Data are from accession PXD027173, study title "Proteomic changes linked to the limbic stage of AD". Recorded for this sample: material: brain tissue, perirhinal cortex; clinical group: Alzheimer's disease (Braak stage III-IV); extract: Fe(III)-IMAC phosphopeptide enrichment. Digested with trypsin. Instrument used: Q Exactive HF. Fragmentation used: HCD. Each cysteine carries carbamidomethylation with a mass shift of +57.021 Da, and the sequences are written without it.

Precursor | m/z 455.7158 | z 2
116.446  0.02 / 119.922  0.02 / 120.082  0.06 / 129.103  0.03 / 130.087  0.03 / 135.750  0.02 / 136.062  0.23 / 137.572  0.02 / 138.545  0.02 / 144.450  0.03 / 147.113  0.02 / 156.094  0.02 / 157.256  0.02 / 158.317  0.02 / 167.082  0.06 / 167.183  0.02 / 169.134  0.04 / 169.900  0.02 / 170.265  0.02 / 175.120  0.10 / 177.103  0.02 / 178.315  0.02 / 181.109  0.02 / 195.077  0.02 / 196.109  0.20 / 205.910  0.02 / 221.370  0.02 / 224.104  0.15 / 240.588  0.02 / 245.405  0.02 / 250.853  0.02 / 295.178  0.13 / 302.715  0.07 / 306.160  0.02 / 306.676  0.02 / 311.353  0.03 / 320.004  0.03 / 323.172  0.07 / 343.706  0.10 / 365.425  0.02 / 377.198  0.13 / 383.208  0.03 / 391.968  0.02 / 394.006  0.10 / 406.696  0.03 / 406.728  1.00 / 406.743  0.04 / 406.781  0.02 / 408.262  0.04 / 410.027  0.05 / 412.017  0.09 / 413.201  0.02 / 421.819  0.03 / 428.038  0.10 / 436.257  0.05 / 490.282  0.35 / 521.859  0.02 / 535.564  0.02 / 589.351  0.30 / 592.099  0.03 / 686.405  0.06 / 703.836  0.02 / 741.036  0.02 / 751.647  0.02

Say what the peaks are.
175.120 -> y1+ | 306.160 -> y2+ | 377.198 -> y3+ | 490.282 -> y4+ | 589.351 -> y5+ | 295.178 -> y5++ | 686.405 -> y6+ | 343.706 -> y6++ | 224.104 -> b3-H3PO4+ | 323.172 -> b4-H3PO4+ | 436.257 -> b5-H3PO4+ | 406.728 -> precursor-H3PO4++

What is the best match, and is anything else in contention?
1. GS(ph)PVLAMR (prob. 0.99)

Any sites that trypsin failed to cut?
There are none.

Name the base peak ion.
That peak, m/z 406.728, is precursor-H3PO4++: the whole peptide after loss of phosphoric acid.